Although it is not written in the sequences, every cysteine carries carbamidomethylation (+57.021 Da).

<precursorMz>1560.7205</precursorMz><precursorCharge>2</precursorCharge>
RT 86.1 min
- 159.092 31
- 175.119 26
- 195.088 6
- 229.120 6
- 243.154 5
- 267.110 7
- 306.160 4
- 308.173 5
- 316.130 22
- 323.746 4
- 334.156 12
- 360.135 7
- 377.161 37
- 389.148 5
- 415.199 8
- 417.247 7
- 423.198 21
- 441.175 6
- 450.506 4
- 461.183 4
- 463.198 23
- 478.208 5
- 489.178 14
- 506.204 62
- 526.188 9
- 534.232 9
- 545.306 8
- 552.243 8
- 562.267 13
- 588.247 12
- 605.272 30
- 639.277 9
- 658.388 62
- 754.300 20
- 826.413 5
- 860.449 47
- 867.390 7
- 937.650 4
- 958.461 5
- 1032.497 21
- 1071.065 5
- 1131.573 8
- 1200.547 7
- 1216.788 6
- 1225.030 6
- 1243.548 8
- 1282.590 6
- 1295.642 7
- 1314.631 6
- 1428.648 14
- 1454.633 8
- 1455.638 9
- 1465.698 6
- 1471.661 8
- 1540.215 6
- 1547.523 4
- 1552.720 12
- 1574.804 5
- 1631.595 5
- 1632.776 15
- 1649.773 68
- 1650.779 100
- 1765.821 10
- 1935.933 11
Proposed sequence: [+43.0058]-FWEVISDEHGIDPSGNYVGDSDLQLER
Estimated probability: 0.99
Chemical formula: C136H198N36O49
Intensity explained: 66%
Cleavages seen: 14 of 26
From protein: Tubulin beta-3 chain (TUBB3, Q13509)
Position in protein: 20-46
Species: Homo sapiens
Neutral mass: 3119.426 Da
Order taken from the database: F1-W2, I5-G10, I11-D12, G15-Y17, G19-D20, S21-D22, L25-E26
Fragment ions:
1650.78  y15 iso1
1649.77  y15
506.20  b3
658.39  y5
860.45  y7
377.16  b2
159.09  Imm-W
605.27  b4
175.12  y1
316.13  internal-WE
1032.50  y9
423.20  internal-HGID
1552.72  y14
415.20  internal-WEV
545.31  y4
1131.57  y10
1471.66  b12
1243.55  b10
417.25  y3
267.11  internal-EH
1465.70  y13
195.09  internal-HG
229.12  internal-EV
478.21  a3
958.46  y8-17
308.17  internal-HGI

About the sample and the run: Sample from Homo sapiens. Sample details: clinical group: histologically normal; time: fetal; material: brain; extract: basic reversed-phase peptide fractionation; method: basic reversed-phase fractionation, LTQ Orbitrap Elite; fraction: 08. Cleavage enzyme: trypsin. Tandem mass spectra were obtained by HCD.